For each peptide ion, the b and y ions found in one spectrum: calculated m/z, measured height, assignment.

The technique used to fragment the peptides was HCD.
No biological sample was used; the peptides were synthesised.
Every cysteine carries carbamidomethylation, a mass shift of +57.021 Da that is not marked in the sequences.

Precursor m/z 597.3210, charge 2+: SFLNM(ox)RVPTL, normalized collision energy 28
132.102 6 [y1],
233.150 10 [y2],
235.108 62 [b2],
330.202 95 [y3],
348.192 13 [b3],
383.189 4 [b6++],
423.729 6 [y7++],
429.271 4 [y4],
432.723 9 [b7++],
462.235 3 [b4],
480.271 21 [y8++],
481.250 7 [b8++],
531.774 11 [b9++],
553.805 5 [y9++],
585.372 15 [y5],
732.407 22 [y6],
765.371 18 [b6],
846.450 73 [y7],
864.440 100 [b7],
959.534 50 [y8],
1062.540 6 [b9]

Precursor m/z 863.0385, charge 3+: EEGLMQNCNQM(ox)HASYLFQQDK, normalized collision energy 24
147.113 12 [y1],
259.092 18 [b2],
316.114 23 [b3],
390.198 6 [y3],
429.198 13 [b4],
518.257 11 [y4],
618.804 14 [y10++],
665.325 26 [y5],
778.409 15 [y6],
813.372 12 [y13++],
893.388 29 [y14++],
950.409 61 [y15++],
1014.439 39 [y16++],
1028.505 15 [y8],
1076.414 11 [b9],
1079.959 100 [y17++],
1099.542 19 [y9],
1136.501 6 [y18++],
1165.012 39 [y19++],
1204.472 7 [b10],
1236.601 13 [y10]

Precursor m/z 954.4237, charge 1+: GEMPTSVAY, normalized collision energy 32
182.081 11 [y1],
187.071 44 [b2],
253.118 48 [y2],
318.112 58 [b3],
352.187 4 [y3],
415.165 16 [b4],
439.219 5 [y4],
540.266 5 [y5],
603.244 26 [b6],
637.319 100 [y6],
702.313 34 [b7],
768.360 13 [y7],
773.350 11 [b8]

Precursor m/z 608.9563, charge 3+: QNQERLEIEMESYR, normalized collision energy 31
175.119 21 [y1],
243.109 7 [b2],
338.182 4 [y2],
343.152 6 [y5++],
425.214 41 [y3],
449.723 18 [b7++],
554.257 65 [y4],
663.330 24 [y10++],
685.297 100 [y5],
727.851 42 [y11++],
769.395 5 [b6],
791.880 81 [y12++],
814.340 91 [y6],
848.902 58 [y13++],
898.438 21 [b7],
927.424 38 [y7],
1056.467 6 [y8]

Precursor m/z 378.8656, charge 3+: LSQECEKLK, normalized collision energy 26
147.113 20 [y1],
201.123 10 [b2],
260.197 13 [y2],
339.186 5 [y5++],
388.292 7 [y3],
403.707 4 [y6++],
467.737 10 [y7++],
494.742 1 [b8++],
511.253 100 [y8++],
517.334 6 [y4],
677.365 18 [y5],
806.408 40 [y6],
875.393 8 [b7]

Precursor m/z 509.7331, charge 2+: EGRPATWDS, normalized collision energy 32
106.050 12 [y1],
221.077 65 [y2],
343.172 38 [b3],
399.698 3 [b7++],
407.156 5 [y3],
440.225 2 [b4],
457.212 4 [b8++],
511.262 25 [b5],
612.310 100 [b6],
676.294 3 [y6],
798.389 57 [b7],
832.395 1 [y7],
889.416 4 [y8],
913.416 63 [b8]

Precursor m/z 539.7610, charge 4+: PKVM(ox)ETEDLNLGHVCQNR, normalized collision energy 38
175.119 50 [y1],
226.155 26 [b2],
289.162 14 [y2],
325.223 12 [b3],
351.678 9 [b6++],
407.193 69 [y6++],
417.220 17 [y3],
435.704 44 [y7++],
472.259 9 [b4],
473.713 15 [b8++],
492.246 38 [y8++],
549.267 51 [y9++],
577.251 94 [y4],
601.301 11 [b5],
605.809 18 [y10++],
663.323 33 [y11++],
676.320 100 [y5],
702.349 14 [b6],
727.844 12 [y12++],
813.378 44 [y6],
870.400 84 [y7],
870.408 84 [b15++],
946.419 19 [b8],
983.484 18 [y8],
1097.527 10 [y9]

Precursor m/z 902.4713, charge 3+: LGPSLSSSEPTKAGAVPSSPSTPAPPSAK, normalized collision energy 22
147.113 3 [y1],
355.198 2 [b4],
468.282 8 [b5],
476.759 6 [y10++],
499.287 11 [y5],
520.275 3 [y11++],
555.314 3 [b6],
612.317 100 [y13++],
642.346 3 [b7],
656.841 5 [b14++],
661.851 9 [y14++],
667.377 10 [y7],
692.359 19 [b15++],
729.378 2 [b8],
741.894 44 [b16++],
768.425 4 [y8],
790.420 2 [b17++],
825.446 3 [y18++],
833.936 4 [b18++],
858.420 18 [b9],
877.452 9 [b19++],
924.497 13 [y20++],
952.510 24 [y10],
989.018 4 [y21++],
1032.534 4 [y22++],
1039.542 8 [y11],
1056.521 3 [b11],
1076.050 11 [y23++],
1104.063 3 [b24++],
1119.566 20 [y24++],
1126.574 6 [y12],
1176.108 6 [y25++],
1223.627 71 [y13],
1312.674 2 [b14],
1383.711 5 [b15],
1482.780 25 [b16]

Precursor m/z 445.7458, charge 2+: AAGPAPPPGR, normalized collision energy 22
143.081 5 [b2],
175.119 1 [y1],
200.103 4 [b3],
262.153 42 [y5++],
297.156 8 [b4],
297.672 4 [y6++],
329.193 2 [y3],
346.198 56 [y7++],
368.193 39 [b5],
374.709 80 [y8++],
410.227 5 [y9++],
426.246 9 [y4],
465.246 3 [b6],
523.299 100 [y5],
562.298 1 [b7],
594.336 11 [y6],
691.389 7 [y7],
748.410 7 [y8]

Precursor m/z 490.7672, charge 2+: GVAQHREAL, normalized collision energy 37
132.102 9 [y1],
157.097 58 [b2],
203.139 3 [y2],
228.134 10 [b3],
313.174 14 [y5++],
325.180 5 [b6++],
377.204 2 [y6++],
389.701 7 [b7++],
412.722 12 [y7++],
425.220 3 [b8++],
462.257 2 [y8++],
488.283 31 [y4],
493.252 9 [b5],
625.342 94 [y5],
649.353 3 [b6],
753.400 42 [y6],
778.395 2 [b7],
824.437 100 [y7],
849.433 1 [b8]

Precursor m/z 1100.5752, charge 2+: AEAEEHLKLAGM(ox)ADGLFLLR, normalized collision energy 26
667.268 15 [b6],
718.461 100 [y6],
780.352 65 [b7],
900.495 13 [y16++],
908.447 58 [b8],
1000.535 61 [y18++],
1021.531 39 [b9],
1092.568 84 [b10],
1108.582 56 [y10],
1179.619 42 [y11],
1292.703 52 [y12],
1420.798 20 [y13],
1482.689 41 [b14]